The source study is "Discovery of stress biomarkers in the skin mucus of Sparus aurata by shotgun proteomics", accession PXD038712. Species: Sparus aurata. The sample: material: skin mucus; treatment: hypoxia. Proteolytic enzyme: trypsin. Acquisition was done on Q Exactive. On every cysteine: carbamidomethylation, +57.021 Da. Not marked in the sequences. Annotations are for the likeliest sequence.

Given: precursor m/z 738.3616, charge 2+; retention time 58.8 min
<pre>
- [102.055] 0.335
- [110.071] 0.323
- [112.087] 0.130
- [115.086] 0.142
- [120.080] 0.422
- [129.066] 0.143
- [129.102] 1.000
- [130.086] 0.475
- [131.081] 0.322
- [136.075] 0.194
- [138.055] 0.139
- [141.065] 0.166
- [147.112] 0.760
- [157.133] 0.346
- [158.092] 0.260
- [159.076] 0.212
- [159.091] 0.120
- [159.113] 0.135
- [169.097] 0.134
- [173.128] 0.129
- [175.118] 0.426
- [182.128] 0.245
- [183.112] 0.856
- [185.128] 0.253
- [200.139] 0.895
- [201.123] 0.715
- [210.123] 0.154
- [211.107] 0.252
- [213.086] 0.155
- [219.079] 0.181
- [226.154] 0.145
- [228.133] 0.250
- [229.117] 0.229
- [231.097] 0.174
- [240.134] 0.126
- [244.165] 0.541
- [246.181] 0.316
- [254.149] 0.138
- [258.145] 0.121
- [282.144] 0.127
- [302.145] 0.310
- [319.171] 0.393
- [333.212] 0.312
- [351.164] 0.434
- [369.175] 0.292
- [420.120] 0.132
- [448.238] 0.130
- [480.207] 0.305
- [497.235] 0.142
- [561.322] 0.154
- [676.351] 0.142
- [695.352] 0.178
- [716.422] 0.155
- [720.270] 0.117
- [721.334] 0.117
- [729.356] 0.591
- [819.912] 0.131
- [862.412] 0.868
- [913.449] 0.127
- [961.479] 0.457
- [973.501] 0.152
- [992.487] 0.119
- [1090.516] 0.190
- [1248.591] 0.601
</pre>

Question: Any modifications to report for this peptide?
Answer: No, nothing to report.

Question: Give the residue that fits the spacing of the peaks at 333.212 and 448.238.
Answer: The spacing comes out at 115.026. That corresponds to aspartate (D), residue mass 115.027.

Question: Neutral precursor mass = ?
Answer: A neutral mass of 1474.709 Da follows from (m/z − 1.00728) × 2.

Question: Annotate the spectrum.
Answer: [(129.10, "y1-H2O+"), (200.14, "a2+"), (862.41, "y8+"), (147.11, "y1+"), (1248.59, "y12+"), (729.36, "p-H2O++"), (130.09, "y1-NH3+"), (961.48, "y9+"), (102.06, "immonium E"), (246.18, "y2+"), (333.21, "y3+"), (369.18, "b4-NH3+"), (211.11, "b2-NH3+"), (228.13, "b2+"), (1090.52, "y10+"), (210.12, "b2-H2O+"), (561.32, "y5+"), (497.24, "b5-H2O+"), (676.35, "y6+"), (448.24, "y4+"), (240.13, "int VGT-H2O"), (258.15, "int VGT")]

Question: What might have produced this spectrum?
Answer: QVGTEVGEDIDSVK, probability 0.99

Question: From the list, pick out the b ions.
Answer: b2.